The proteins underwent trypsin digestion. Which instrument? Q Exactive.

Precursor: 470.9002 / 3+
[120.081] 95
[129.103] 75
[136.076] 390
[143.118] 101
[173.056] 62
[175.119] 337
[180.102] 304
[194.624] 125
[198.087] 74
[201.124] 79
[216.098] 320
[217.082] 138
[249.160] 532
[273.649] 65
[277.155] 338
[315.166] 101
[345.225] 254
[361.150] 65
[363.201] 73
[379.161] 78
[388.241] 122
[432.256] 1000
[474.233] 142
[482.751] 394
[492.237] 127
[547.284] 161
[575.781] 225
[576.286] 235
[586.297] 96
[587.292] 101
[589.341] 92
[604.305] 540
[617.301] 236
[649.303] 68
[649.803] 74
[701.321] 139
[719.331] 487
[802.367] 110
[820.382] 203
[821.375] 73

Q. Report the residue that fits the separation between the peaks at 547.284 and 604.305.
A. For a gap of 57.021, the match is glycine (G), with residue mass 57.021.

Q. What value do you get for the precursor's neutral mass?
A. The calculation (m/z − 1.00728) × 3 returns 1409.679 Da.

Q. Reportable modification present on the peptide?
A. Modifications to report: none.

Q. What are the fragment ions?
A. y1 at 175.12 | y3 at 345.23 | y4 at 432.26 | y5 at 547.28 | y6 at 604.31 | y7 at 719.33 | y8 at 820.38 | y12++ at 649.30 | b2 at 277.16 | y6-H2O at 586.30 | y7-H2O at 701.32 | y8-H2O at 802.37 | b4-H2O at 474.23 | a2 at 249.16 | int. DG at 173.06 | int. SQ-H2O at 198.09 | int. VT at 201.12 | int. SQ at 216.10 | int. TD at 217.08 | int. SQV at 315.17 | int. YSQ-H2O at 361.15 | int. YSQ at 379.16 | imm(Y) at 136.08 | y12++ isotope at 649.80 | y8 isotope at 821.38

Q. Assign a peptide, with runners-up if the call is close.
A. LYSQVTDGDSGLR, probability 0.99

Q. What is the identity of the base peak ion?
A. m/z 432.256, ion y4, the last 4 residues (SGLR), charge 1+.

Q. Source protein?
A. Proteasome subunit beta (prcB, P9WHT9), residues 210 to 222.